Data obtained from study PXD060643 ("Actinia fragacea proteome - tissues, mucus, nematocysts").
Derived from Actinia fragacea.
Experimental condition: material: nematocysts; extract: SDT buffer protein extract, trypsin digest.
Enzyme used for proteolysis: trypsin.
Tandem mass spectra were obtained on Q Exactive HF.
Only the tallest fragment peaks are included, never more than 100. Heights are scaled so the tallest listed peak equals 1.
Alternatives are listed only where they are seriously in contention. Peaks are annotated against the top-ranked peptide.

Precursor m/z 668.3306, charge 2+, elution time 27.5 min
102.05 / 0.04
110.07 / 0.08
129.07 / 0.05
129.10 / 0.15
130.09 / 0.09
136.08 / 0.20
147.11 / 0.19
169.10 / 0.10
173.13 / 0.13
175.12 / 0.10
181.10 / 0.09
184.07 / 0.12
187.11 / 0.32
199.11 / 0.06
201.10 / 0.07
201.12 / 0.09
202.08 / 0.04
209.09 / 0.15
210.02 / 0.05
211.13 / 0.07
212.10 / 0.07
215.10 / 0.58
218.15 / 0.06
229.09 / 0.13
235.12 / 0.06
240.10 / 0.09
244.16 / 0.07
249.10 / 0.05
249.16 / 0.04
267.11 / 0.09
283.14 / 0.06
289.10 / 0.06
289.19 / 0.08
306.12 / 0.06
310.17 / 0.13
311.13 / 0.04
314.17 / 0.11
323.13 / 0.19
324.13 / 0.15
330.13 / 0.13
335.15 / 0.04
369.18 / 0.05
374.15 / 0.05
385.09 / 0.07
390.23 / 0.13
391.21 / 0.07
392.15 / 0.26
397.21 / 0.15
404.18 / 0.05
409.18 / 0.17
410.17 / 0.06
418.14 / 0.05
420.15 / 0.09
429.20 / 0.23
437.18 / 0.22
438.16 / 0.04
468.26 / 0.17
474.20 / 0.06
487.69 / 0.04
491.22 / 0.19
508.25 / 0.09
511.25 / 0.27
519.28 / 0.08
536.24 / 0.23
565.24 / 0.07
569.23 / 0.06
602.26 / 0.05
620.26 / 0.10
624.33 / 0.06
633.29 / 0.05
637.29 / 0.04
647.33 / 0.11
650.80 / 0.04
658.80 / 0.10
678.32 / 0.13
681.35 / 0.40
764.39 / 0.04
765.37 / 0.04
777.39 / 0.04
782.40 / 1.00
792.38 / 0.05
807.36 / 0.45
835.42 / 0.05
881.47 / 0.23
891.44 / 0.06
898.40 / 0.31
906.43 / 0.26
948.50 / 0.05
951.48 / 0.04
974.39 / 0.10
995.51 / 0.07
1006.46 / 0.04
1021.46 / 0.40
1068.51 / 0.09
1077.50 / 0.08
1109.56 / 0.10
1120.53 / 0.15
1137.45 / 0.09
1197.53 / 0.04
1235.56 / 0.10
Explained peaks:
y1 +K	147.11
y2 +Y	310.17
y3 +S	397.21
y4 +N	511.25
y5 +I	624.33
y6 +G	681.35
y7 +T	782.40
y8 +V	881.47
y9 +N	995.51
y10 +N	1109.56
y1-H2O	129.10
y1-NH3	130.09
y7-H2O	764.39
y7-NH3	765.37
b2-H2O	209.09
b3-H2O	323.13
b4-H2O	437.18
b4-NH3	438.16
b5-H2O	536.24
b6-H2O	637.29
a1	102.05
a2	199.11
immonium Y	136.08
Matches:
1) EPNNVTGINSYK, probability 99%
Modified residues: none; Precursor mass error: +0.0 ppm; Observed mass: 1334.647 Da